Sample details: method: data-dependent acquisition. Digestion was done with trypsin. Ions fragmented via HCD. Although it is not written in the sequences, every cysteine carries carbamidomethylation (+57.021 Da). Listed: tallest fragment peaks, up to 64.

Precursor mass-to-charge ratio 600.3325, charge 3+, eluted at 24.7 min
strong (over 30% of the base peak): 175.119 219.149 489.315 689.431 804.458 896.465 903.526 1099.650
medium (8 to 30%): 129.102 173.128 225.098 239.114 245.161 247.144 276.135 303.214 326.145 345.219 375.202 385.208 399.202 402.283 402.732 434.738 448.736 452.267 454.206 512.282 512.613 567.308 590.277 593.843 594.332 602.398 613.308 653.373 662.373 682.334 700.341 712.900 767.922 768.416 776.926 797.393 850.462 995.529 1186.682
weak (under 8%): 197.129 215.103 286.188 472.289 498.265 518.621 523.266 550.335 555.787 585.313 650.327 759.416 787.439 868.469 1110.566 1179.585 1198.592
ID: VFQTHSPVVDSISVKR [0.99]
Modifications: none; Molecular formula: C80H131N23O24; Monoisotopic mass: 1797.9737 Da; Mass error: +1.1 ppm; Bond coverage: 15 of 15; Neutral mass: 1797.976 Da; Residues the ladder does not order: none
Identified fragments: 175.119 [y1], 197.129 [int(PV)], 215.103 [int(VD)], 219.149 [a2], 225.098 [int(HS)], 239.114 [int(TH)], 245.161 [y4²⁺], 247.144 [b2], 276.135 [int(FQ)], 286.188 [y2-NH3], 303.214 [y2], 326.145 [int(THS)], 345.219 [y6²⁺], 375.202 [b3], 399.202 [b7²⁺], 402.283 [y3], 402.732 [y7²⁺], 448.736 [b8²⁺], 452.267 [y8²⁺], 454.206 [int(QTHS)], 472.289 [y4-NH3], 489.315 [y4], 498.265 [b9²⁺], 555.787 [b10²⁺], 567.308 [y15³⁺], 585.313 [a5], 593.843 [y11²⁺], 594.332 [prec-H2O³⁺], 602.398 [y5], 613.308 [b5], 653.373 [y12-H2O²⁺], 662.373 [y12²⁺], 682.334 [b6-H2O], 689.431 [y6], 700.341 [b6], 712.900 [y13²⁺], 767.922 [y14-H2O²⁺], 768.416 [y14-NH3²⁺], 776.926 [y14²⁺], 787.439 [y7-NH3], 797.393 [b7], 804.458 [y7], 850.462 [y15²⁺], 868.469 [a8], 896.465 [b8], 903.526 [y8], 995.529 [b9], 1099.650 [y10], 1110.566 [b10], 1179.585 [b11-H2O], 1186.682 [y11]